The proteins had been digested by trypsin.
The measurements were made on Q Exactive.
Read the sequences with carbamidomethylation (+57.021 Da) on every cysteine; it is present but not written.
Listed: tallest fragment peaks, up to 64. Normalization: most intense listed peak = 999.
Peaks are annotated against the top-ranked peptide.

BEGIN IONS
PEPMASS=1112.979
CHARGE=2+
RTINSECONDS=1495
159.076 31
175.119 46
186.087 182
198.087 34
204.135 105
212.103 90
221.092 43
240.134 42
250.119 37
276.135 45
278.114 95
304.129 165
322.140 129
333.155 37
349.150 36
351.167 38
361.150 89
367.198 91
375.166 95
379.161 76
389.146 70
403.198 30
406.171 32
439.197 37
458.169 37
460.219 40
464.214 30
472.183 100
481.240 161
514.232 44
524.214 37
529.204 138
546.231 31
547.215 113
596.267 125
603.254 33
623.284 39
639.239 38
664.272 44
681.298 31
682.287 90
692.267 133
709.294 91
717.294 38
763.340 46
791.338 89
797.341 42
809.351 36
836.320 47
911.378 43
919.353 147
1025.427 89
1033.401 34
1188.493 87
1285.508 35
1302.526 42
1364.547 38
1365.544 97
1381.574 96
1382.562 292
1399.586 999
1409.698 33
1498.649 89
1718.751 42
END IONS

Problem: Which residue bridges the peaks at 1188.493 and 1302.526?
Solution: A gap of 114.033 fits asparagine (N), residue mass 114.043.

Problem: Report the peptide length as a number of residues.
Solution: Length: 20 residues.

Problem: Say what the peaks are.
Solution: 204.135 y2 +GK, 367.198 y3 +Y, 481.240 y4 +N, 596.267 y5 +N[Deamidated], 797.341 y7 +NS, 911.378 y8 +N, 1025.427 y9 +N, 1188.493 y10 +Y, 1302.526 y11 +N, 1399.586 y12 +P, 1498.649 y13 +V, 1718.751 y15 +GY, 186.087 b2 +AN, 349.150 b3 +Y, 406.171 b4 +G, 464.214 y4-NH3, 1285.508 y11-NH3, 1381.574 y12-H2O, 1382.562 y12-NH3, 389.146 b4-NH3, 546.231 b6-H2O, 547.215 b6-NH3, 709.294 b7-H2O, 809.351 b8-NH3, 159.076 int(GT), 212.103 int(PN), 221.092 int(YG), 250.119 int(NY-CO), 278.114 int(NY), 304.129 int(YGT-H2O), 322.140 int(YGT), 375.166 int(PNY), 379.161 int(YGTG), 603.254 int(PNYNN), 717.294 int(PNYNNN)

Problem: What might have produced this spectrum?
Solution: ANYGTGYVPNYNNNSN[Deamidated]NYGK
Match confidence: 95%
Lower-ranked matches: nothing close

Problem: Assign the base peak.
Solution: That's y12 at m/z 1399.586, in other words the last 12 residues (PNYNNNSNNYGK), charge 1+.

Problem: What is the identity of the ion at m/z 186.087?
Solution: The ion at m/z 186.087 is b2, corresponding to the first 2 residues (AN), charge 1+.